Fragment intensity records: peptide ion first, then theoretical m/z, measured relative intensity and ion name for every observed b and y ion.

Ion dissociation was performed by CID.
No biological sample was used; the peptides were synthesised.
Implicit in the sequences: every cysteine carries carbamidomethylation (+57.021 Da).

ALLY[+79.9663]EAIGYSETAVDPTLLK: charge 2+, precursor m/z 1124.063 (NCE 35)
373.281:2% <y(3)>
474.329:1% <y(4)>
541.242:5% <b(4)>
571.381:50% <y(5)>
668.853:2% <y(12)^2>
670.285:7% <b(5)>
686.408:50% <y(6)>
741.322:24% <b(6)>
785.477:17% <y(7)>
789.425:1% <y(15)^2>
853.946:2% <y(16)^2>
854.406:42% <b(7)>
856.514:21% <y(8)>
911.427:18% <b(8)>
957.562:18% <y(9)>
975.461:3% <y(17)^2>
1032.003:5% <y(18)^2>
1074.491:58% <b(9)>
1086.604:21% <y(10)>
1088.545:4% <y(19)^2>
1161.523:8% <b(10)>
1173.636:84% <y(11)>
1290.565:6% <b(11)>
1336.699:31% <y(12)>
1391.613:8% <b(12)>
1393.721:100% <y(13)>
1462.650:12% <b(13)>
1506.805:17% <y(14)>
1561.719:45% <b(14)>
1577.842:12% <y(15)>
1676.745:28% <b(15)>
1706.885:4% <y(16)>
1874.846:3% <b(17)>
1987.930:4% <b(18)>

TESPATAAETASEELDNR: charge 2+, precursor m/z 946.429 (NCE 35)
289.162:15% <y(2)>
318.130:3% <b(3)>
404.189:13% <y(3)>
415.182:2% <b(4)>
486.219:7% <b(5)>
517.273:22% <y(4)>
582.262:2% <y(10)^2>
587.267:11% <b(6)>
646.315:40% <y(5)>
653.299:5% <y(12)^2>
658.304:17% <b(7)>
703.823:5% <y(13)^2>
729.341:18% <b(8)>
739.342:4% <y(14)^2>
775.358:41% <y(6)>
787.868:97% <y(15)^2>
831.384:89% <y(16)^2>
858.384:33% <b(9)>
862.390:90% <y(7)>
895.906:8% <y(17)^2>
933.427:42% <y(8)>
959.432:5% <b(10)>
1030.469:20% <b(11)>
1034.475:88% <y(9)>
1117.501:11% <b(12)>
1163.517:74% <y(10)>
1234.555:100% <y(11)>
1246.543:15% <b(13)>
1305.592:44% <y(12)>
1375.586:9% <b(14)>
1406.639:31% <y(13)>
1477.677:2% <y(14)>
1488.670:11% <b(15)>
1574.729:10% <y(15)>
1603.697:15% <b(16)>
1661.761:5% <y(16)>
1717.740:5% <b(17)>

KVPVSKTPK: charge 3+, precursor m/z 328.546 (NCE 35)
147.113:18% <y(1)>
237.158:18% <y(4)^2>
244.166:27% <y(2)>
320.213:9% <b(6)^2>
345.213:9% <y(3)>
378.734:100% <y(7)^2>
419.263:45% <b(8)^2>
428.269:64% <y(8)^2>
473.308:9% <y(4)>
560.340:9% <y(5)>